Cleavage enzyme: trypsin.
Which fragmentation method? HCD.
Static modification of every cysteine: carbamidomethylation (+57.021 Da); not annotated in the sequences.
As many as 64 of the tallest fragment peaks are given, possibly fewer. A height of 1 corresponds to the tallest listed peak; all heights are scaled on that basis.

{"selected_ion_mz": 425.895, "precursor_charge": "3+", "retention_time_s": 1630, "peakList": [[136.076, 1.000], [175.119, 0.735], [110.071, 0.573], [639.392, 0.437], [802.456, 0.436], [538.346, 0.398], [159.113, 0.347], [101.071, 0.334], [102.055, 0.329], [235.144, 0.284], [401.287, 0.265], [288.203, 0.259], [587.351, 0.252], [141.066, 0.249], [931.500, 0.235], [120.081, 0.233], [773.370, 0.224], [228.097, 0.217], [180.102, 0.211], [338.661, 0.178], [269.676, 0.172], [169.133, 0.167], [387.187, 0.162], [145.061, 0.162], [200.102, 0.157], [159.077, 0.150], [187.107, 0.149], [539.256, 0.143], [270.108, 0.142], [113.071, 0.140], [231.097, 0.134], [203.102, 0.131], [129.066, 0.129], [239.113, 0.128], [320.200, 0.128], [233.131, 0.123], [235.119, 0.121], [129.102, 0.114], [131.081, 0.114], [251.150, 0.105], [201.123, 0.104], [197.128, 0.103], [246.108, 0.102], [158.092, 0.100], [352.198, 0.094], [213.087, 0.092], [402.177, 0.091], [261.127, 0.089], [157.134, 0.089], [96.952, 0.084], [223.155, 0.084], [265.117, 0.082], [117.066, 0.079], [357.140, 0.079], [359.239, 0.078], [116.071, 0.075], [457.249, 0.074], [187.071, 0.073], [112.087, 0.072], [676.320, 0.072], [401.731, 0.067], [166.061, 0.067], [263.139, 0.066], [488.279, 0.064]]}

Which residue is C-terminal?
The residue is arginine (R).

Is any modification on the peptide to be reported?
No, none.

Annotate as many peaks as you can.
102.055 is imm. E | 110.071 is imm. H | 112.087 is imm. R-17 | 117.066 is internal SG-28 | 131.081 is internal GT-28 | 136.076 is imm. Y | 141.066 is internal GT-18 | 145.061 is internal SG | 158.092 is y1-17 | 159.077 is internal GT | 159.113 is a2 | 175.119 is y1 | 187.107 is b2 | 203.102 is internal TE-28 | 213.087 is internal TE-18 | 223.155 is internal HI-28 | 228.097 is internal SGT-18 | 231.097 is internal TE | 239.113 is internal TH | 246.108 is internal SGT | 251.150 is internal HI | 265.117 is internal YT | 269.676 is y4^2 | 288.203 is y2 | 320.200 is y5^2 | 352.198 is internal THI | 401.287 is y3 | 401.731 is y6^2 | 402.177 is internal YTH | 457.249 is y7-18^2 | 538.346 is y4 | 639.392 is y5 | 802.456 is y6 | 931.500 is y7

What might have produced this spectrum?
1) VSGTEYTHILR (99%)

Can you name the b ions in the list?
b2.

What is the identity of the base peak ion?
The annotation at m/z 136.076 is imm. Y, which stands for the immonium ion of tyrosine.

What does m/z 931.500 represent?
That peak, m/z 931.500, is y7: the last 7 residues (EYTHILR), charge 1+.

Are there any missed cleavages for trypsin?
Missed sites: 0.